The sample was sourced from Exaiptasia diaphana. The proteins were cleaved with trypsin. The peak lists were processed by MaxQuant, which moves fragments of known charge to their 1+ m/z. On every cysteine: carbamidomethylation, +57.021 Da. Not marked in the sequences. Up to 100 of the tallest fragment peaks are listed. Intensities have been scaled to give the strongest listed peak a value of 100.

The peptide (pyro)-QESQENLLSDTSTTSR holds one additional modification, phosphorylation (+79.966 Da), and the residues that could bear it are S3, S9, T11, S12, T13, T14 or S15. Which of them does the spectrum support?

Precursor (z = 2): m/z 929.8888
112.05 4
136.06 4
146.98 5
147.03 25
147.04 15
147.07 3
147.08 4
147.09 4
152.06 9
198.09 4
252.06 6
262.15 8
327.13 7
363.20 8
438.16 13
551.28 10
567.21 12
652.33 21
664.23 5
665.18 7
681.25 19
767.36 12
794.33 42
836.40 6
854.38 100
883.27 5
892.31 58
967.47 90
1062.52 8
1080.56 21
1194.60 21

Checked against y8 at 854.38, b7 at 892.31 and y9 at 967.47: S3 fits, no fit for S9. The assignment to S3 agrees with y8 at 854.38, b7 at 892.31 and y9 at 967.47, while the assignment to T11 does not. Fits S3, not S12: y8 at 854.38, b7 at 892.31 and y9 at 967.47. Position of the modification: S3. Written out: (pyro)-QES(ph)QENLLSDTSTTSR.

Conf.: 0.99
What each peak is: y2 = 262.15, y3 = 363.20, b4-H3PO4 = 438.16, y5 = 551.28, b5-H3PO4 = 567.21, y6 = 652.33, b5 = 665.18, b6-H3PO4 = 681.25, y7 = 767.36, b7-H3PO4 = 794.33, y8 = 854.38, b7 = 892.31, y9 = 967.47, y10 = 1080.56, y11 = 1194.60